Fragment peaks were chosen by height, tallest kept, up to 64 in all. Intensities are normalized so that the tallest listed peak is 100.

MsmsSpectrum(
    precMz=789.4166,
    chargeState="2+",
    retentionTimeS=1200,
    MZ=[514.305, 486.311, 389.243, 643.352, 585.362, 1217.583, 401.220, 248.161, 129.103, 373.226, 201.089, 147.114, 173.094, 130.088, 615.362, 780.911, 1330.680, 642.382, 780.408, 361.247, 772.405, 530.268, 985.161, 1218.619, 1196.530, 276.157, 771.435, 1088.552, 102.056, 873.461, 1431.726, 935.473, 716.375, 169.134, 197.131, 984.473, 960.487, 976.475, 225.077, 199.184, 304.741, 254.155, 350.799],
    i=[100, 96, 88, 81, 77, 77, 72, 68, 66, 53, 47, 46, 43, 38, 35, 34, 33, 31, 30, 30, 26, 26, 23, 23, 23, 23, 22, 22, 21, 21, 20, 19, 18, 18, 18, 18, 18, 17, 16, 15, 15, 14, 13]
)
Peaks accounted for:
ion	m/z
y(1)	147.114
y(2)	248.161
y(3)	361.247
y(8)	935.473
b(4)	530.268
b(5)	643.352
b(6)	772.405
b(7)	873.461
b(8)	960.487
b(9)	1088.552
b(10)	1217.583
b(11)	1330.680
b(12)	1431.726
b(12)^2	716.375
y(1)-H2O	129.103
y(1)-NH3	130.088
prec-H2O^2	780.408
prec-NH3^2	780.911
imm(E)	102.056
Sequences that fit:
  MRELIETSQELTK - near certain
Elemental formula: C66H116N18O24S; Explained intensity: 44%; Backbone bonds with an ion: 9 of 12; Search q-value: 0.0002; Stretches of unproven order: M1-L4

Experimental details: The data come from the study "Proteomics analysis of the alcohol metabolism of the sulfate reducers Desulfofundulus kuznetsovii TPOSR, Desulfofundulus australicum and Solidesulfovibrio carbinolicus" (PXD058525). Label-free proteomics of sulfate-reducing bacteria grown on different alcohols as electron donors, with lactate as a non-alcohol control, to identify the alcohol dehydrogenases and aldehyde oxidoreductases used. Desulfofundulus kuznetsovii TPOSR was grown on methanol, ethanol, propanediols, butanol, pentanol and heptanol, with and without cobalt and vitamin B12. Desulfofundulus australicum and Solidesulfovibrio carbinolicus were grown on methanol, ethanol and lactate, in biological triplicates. Recorded for this sample: material: cells; genotype: wild type; treatment: electron donor: ethanol; dose: 20 mM; medium: sulfate basal medium with cobalt and vitamin B12; time: mid-exponential phase. The digest was prepared with trypsin. Acquisition details: instrument Orbitrap Exploris 480, fragmentation HCD.